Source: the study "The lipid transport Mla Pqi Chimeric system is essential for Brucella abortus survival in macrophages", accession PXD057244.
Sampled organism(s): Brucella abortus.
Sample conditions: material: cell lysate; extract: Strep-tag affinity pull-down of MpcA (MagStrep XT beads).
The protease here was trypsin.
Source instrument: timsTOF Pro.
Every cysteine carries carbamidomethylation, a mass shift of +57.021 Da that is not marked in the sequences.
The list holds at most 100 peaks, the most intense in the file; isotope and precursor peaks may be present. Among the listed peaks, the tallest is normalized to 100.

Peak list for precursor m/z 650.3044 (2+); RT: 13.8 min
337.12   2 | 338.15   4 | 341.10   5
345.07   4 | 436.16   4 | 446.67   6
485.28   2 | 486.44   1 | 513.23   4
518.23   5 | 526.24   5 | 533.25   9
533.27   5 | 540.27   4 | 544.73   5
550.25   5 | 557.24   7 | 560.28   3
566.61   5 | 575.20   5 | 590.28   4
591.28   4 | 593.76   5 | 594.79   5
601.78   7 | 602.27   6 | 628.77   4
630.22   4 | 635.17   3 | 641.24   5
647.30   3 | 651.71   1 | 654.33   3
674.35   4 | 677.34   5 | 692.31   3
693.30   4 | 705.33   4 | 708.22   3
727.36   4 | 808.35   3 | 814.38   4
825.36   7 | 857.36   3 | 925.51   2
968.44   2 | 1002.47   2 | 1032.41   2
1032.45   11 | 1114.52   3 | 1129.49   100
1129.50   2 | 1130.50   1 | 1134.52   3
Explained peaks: 692.31: y6 | 1032.45: y9 +PEN | 1129.49: y10 +P | 338.15: y6-NH3++ | 968.44: y9-CH4SO | 590.28: b6-H2O | 591.28: b6-NH3 | 1130.50: y10 iso1
Best hit: VAPPENPM[Oxidation]SADR
Est. probability: 0.90
Mods: oxidation on M8
Elemental formula: C53H86N16O20S
Theoretical neutral mass: 1298.5925 Da
Mass error: +1.3 ppm
Intensity explained: 40%
Bonds covered: 3 of 11
Species: Brucella abortus
Residues whose order the peaks leave open: V1-A2, P4-N6, P7-R12